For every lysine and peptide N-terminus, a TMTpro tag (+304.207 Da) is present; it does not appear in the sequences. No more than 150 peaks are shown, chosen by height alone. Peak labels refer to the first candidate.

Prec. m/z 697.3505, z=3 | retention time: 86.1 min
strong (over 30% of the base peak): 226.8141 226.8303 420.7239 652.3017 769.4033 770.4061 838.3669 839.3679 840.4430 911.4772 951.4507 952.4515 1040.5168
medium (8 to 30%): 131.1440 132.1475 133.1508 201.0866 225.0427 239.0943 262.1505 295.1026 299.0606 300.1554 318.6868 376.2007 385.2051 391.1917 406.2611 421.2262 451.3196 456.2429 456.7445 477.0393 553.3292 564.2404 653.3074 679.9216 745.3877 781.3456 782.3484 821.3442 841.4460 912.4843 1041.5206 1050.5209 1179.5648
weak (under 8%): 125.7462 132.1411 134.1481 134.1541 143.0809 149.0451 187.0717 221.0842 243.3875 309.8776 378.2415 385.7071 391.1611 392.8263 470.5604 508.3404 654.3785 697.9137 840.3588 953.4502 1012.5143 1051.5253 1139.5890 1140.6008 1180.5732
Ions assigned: 262.15 y(2) +SR | 391.19 y(3) +E | 652.30 y(5) +AW[+3.9949] | 781.35 y(6) +E | 838.37 y(7) +G | 951.45 y(8) +I | 1050.52 y(9) +V | 1179.56 y(10) +E | 406.26 b(1) +T | 553.33 b(2) +F | 654.38 b(3) +T | 769.40 b(4) +D | 840.44 b(5) +A | 911.48 b(6) +A | 1040.52 b(7) +E | 1139.59 b(8) +V | 564.24 y(4)-NH3 | 821.34 y(7)-NH3 | 143.08 internal-AA | 187.07 internal-DA | 201.09 internal-AE | 300.16 internal-AEV | 391.16 internal-EAW[+3.9949] | 131.14 tag reporter | 132.14 tag reporter | 132.15 tag reporter | 133.15 tag reporter | 134.15 tag reporter | 134.15 tag reporter | 653.31 y(5) isotope | 770.41 b(4) isotope | 782.35 y(6) isotope | 839.37 y(7) isotope | 841.45 b(5) isotope | 912.48 b(6) isotope | 952.45 y(8) isotope | 953.45 y(8) 2nd isotope | 1041.52 b(7) isotope | 1051.53 y(9) isotope | 1140.60 b(8) isotope | 1180.57 y(10) isotope
Peptide matches:
#1 TFTDAAEVIGEAW[+3.9949]ESR (strong, 90%)
Formula: C85[13C]7H141N21[15N]2O32
Calculated mass: 2089.0289 Da
Precursor mass error: +0.4 ppm
Explained intensity: 68%
Bond coverage: 13 of 15
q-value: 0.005

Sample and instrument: Digested with trypsin. The spectra were recorded on Orbitrap Fusion Lumos.